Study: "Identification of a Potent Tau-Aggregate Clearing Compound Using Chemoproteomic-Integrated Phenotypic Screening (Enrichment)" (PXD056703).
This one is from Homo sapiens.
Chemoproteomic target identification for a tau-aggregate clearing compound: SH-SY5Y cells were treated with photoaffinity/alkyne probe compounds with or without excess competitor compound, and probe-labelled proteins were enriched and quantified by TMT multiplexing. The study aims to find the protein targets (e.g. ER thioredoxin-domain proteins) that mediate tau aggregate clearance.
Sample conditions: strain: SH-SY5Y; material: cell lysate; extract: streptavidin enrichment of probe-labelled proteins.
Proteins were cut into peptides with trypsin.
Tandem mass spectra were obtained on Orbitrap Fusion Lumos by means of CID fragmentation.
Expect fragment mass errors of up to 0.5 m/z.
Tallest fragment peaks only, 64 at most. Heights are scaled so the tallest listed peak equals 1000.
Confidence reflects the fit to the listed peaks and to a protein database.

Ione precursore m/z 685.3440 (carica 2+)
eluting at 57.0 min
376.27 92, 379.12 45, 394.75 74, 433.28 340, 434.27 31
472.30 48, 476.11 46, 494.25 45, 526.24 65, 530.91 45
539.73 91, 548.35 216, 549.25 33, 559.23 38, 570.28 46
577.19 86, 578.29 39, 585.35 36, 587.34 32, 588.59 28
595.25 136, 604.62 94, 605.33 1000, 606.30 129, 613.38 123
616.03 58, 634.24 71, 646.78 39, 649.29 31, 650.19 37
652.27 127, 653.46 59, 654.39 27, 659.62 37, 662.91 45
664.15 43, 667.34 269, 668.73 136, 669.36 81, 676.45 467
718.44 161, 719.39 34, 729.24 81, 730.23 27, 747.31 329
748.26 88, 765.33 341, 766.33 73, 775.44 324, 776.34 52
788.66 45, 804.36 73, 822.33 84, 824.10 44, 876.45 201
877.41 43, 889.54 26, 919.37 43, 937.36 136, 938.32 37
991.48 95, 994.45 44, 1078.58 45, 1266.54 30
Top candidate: GSFSDTGLGDGK(+229.16)
How sure: firm
Formula: C55[13C]4H93N14[15N]O22; Error: +0.8 ppm; Protein match: Thyroid hormone receptor-associated protein 3 (THRAP3, Q9Y2W1); Position in protein: 376-387; Residues whose order the peaks leave open: G1-S2
Peak labels: 376.27 y1+, 433.28 y2+, 548.35 y3+, 605.33 y4+, 718.44 y5+, 775.44 y6+, 876.45 y7+, 991.48 y8+, 1078.58 y9+, 539.73 y9++, 613.38 y10++, 379.12 b4+, 494.25 b5+, 595.25 b6+, 652.27 b7+, 765.33 b8+, 822.33 b9+, 937.36 b10+, 994.45 b11+, 587.34 y4-H2O+, 476.11 b5-H2O+, 577.19 b6-H2O+, 634.24 b7-H2O+, 747.31 b8-H2O+, 804.36 b9-H2O+, 919.37 b10-H2O+, 676.45 precursor-H2O++, 434.27 y2+ 13C, 549.25 y3+ 13C, 578.29 b6-H2O+ 13C, 606.30 y4+ 13C, 653.46 b7+ 13C, 719.39 y5+ 13C, 748.26 b8-H2O+ 13C, 766.33 b8+ 13C, 776.34 y6+ 13C, 877.41 y7+ 13C, 938.32 b10+ 13C